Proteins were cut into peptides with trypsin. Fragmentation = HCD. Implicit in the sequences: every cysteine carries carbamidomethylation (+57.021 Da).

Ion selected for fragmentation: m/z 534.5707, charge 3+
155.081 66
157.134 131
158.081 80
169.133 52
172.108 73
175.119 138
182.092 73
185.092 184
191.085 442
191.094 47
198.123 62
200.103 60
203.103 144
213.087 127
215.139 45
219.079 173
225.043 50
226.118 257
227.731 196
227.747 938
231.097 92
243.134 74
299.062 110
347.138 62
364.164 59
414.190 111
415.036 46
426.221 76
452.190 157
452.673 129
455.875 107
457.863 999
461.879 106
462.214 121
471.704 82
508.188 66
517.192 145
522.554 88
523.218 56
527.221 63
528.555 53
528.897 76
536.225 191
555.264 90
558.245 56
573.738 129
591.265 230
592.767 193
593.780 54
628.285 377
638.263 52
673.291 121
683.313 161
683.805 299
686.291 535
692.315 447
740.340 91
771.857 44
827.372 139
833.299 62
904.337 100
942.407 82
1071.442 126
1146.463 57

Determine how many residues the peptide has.
Peptide length = 14 residues.

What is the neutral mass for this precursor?
Mass (neutral) 1600.690 Da, computed as (m/z − 1.00728) × 3.

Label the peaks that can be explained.
y1 +R = 175.119; y3 +NH = 426.221; y4 +E = 555.264; y6 +GQ = 740.340; y7 +S = 827.372; y7^2 = 414.190; y8 +D = 942.407; y8^2 = 471.704; y9 +E = 1071.442; y9^2 = 536.225; y10^2 +I = 592.767; y11^2 +A = 628.285; y12^2 +Q = 692.315; y12^3 = 461.879; b2 +SM = 219.079; b3 +Q = 347.138; y9-18^2 = 527.221; y12-17^2 = 683.805; a2 = 191.085; prec-17^3 = 528.897; y12^3 13C = 462.214

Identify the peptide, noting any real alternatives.
SMQAIEDSGQENHR
P(correct): 99%